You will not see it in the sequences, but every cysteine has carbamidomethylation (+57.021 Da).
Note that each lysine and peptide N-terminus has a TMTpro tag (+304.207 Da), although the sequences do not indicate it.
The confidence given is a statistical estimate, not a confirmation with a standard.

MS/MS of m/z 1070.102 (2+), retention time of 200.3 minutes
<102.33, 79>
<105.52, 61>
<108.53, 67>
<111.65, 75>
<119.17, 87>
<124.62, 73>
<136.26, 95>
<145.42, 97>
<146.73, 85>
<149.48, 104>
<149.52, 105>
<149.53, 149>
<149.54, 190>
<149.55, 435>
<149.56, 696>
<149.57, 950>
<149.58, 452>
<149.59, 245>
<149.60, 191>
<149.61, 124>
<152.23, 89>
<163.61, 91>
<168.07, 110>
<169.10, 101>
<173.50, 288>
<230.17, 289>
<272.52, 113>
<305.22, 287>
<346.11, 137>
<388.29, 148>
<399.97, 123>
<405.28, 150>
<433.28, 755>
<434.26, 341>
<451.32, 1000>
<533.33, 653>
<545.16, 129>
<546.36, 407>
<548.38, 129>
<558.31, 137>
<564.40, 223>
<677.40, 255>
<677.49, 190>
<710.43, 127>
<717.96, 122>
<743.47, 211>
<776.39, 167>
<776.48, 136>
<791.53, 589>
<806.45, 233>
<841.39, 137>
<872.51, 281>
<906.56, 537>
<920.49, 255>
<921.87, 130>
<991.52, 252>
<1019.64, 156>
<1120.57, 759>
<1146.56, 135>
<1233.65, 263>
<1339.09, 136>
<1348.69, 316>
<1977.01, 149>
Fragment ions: 305.22 is tag ion, 405.28 is a1, 433.28 is b1, 451.32 is y1, 546.36 is b2, 564.40 is y2, 677.40 is b3, 677.49 is y3, 791.53 is y4, 806.45 is b4, 906.56 is y5, 920.49 is b5, 991.52 is b6, 1019.64 is y6, 1120.57 is b7, 1233.65 is b8, 1348.69 is b9
Likeliest peptide: QIMENAEIN(deam)NIIK
Confidence: 0.99
Other candidates: nothing close
Mods: deamidation on N9; Bonds covered: 12 of 12; Order not fixed by the main ion series: none

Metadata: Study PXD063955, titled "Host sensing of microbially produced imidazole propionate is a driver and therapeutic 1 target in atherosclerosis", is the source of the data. The sample analysed here came from Mus musculus. Digestion of the proteins employed trypsin. Recorded with HCD fragmentation (instrument: Orbitrap Fusion).